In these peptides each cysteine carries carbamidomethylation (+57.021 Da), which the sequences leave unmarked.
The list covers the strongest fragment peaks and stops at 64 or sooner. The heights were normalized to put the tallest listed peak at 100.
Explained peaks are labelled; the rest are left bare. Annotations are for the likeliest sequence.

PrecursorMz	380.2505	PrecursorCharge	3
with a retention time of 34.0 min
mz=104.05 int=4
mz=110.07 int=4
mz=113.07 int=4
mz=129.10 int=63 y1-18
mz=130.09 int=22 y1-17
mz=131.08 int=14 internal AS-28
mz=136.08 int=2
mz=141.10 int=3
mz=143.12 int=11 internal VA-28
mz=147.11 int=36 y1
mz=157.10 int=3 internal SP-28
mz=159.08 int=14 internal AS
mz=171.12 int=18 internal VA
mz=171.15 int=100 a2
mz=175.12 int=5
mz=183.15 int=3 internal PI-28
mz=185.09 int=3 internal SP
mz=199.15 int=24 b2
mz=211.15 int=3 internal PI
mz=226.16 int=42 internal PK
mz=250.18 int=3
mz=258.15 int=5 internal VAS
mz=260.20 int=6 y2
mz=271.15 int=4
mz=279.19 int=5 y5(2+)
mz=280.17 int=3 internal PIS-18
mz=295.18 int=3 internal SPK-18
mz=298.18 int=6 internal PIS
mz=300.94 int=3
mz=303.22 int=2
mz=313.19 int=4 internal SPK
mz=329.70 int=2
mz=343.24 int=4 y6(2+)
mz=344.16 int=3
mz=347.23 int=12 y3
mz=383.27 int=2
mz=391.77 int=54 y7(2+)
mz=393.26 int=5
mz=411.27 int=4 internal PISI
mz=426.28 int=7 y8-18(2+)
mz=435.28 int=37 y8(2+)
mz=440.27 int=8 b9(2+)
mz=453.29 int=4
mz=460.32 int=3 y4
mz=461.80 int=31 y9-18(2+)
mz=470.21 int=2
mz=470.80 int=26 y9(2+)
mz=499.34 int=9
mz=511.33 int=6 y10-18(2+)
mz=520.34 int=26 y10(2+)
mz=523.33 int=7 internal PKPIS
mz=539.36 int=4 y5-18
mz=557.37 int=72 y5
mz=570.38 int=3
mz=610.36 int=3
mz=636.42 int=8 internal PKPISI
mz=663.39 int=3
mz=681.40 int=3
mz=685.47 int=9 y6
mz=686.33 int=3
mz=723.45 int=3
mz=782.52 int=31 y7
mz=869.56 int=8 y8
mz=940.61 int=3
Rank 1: VVASPKPISIK, 0.99
Modified residues: none | Intensity explained: 90% | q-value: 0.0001 | Source protein: Carbamate kinase (arcC, A0AAW8RBD1) | Location: 162-172 | Observed mass: 1137.730 Da

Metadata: Experimental condition: material: bacterial cells; medium: meat simulation medium; time: exponential growth phase. The digesting enzyme was trypsin. Spectra from Q Exactive HF-X, fragmentation method HCD.